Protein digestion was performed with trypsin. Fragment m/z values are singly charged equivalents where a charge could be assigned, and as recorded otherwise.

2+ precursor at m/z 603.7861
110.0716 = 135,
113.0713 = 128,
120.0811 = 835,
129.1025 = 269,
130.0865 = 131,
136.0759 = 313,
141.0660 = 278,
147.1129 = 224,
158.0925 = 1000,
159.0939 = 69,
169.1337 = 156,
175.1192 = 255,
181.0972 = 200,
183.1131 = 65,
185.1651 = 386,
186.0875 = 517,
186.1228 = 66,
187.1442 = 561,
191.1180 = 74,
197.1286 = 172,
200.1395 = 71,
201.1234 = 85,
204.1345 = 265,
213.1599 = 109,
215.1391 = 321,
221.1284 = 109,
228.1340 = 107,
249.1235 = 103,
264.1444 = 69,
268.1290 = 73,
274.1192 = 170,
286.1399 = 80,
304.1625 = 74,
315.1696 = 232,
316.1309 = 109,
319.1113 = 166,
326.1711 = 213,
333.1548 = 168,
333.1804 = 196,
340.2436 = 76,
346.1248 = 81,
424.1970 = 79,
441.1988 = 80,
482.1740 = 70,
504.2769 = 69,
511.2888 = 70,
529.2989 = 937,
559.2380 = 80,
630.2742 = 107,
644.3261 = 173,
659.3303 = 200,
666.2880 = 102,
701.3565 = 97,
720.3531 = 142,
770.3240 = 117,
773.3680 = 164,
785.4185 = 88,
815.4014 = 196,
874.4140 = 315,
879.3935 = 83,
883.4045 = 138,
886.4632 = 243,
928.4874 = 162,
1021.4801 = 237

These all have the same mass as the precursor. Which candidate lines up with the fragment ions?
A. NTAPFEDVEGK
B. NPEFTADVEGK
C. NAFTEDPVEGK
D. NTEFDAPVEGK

Which one? C, NAFTEDPVEGK. Matched fragment ions of the b and y series: 3 for A, 3 for B, 10 for C and 4 for D.

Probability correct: 99%
Peaks accounted for: 120.08 imm. F, 129.10 y1-H2O, 130.09 y1-NH3, 147.11 y1, 158.09 a2, 159.09 a2+i, 169.13 internal PV-CO, 186.09 b2, 186.12 y2-H2O, 197.13 internal PV, 204.13 y2, 221.13 internal FT-CO, 249.12 internal FT, 268.13 internal VEG-H2O, 286.14 internal VEG, 315.17 y3-H2O, 316.13 b3-NH3, 326.17 internal PVE, 333.15 b3, 333.18 y3, 346.12 internal TED, 441.20 internal EDPV, 511.29 y5-H2O, 529.30 y5, 644.33 y6, 773.37 y7, 874.41 y8, 1021.48 y9